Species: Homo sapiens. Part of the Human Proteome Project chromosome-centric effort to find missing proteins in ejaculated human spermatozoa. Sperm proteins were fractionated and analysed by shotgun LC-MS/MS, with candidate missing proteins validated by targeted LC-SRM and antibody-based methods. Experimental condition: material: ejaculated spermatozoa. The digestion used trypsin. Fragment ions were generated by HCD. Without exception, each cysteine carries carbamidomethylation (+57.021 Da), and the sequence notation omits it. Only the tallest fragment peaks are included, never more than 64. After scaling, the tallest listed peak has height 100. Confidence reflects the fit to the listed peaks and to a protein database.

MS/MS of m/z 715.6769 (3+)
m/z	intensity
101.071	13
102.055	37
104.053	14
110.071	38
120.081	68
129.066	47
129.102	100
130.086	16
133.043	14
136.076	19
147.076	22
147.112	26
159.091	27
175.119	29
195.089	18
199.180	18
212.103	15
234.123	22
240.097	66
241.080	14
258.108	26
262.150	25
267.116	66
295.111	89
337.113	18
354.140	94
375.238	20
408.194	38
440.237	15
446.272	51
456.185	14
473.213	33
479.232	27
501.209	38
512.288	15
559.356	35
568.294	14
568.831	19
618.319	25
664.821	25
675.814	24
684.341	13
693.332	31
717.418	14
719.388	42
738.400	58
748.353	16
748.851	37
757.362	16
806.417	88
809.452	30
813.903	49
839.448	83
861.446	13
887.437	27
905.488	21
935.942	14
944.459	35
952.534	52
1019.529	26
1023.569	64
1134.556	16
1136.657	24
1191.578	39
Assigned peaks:
101.071: imm(Q)
102.055: a1
110.071: imm(H)
120.081: imm(F)
133.043: imm(C(cam))
175.119: y1
195.089: int(GH)
240.097: b2-H2O
241.080: b2-NH3
258.108: b2
262.150: y2
354.140: b3-H2O
375.238: y3
446.272: y4
501.209: b4-H2O
559.356: y5
664.821: y12++
693.332: y13++
719.388: y6
748.353: y14-H2O++
748.851: y14-NH3++
757.362: y14++
806.417: y7
813.903: y15++
887.437: y16++
905.488: y8
935.942: y17-NH3++
944.459: y17++
1019.529: y9
1134.556: y10
1191.578: y11
Top candidate: EQNFLQGHGN[+0.9840]NVSCLAISR (prob. 0.95); or EQNFLQGHGNN[+0.9840]VSCLAISR (prob. 0.05)
Precursor mass error: +0.9 ppm
Matched intensity: 50%
Protein match: Cilia- and flagella-associated protein 52 (CFAP52, Q8N1V2)
Measured neutral mass: 2144.009 Da
Residues whose order the peaks leave open: E1-Q2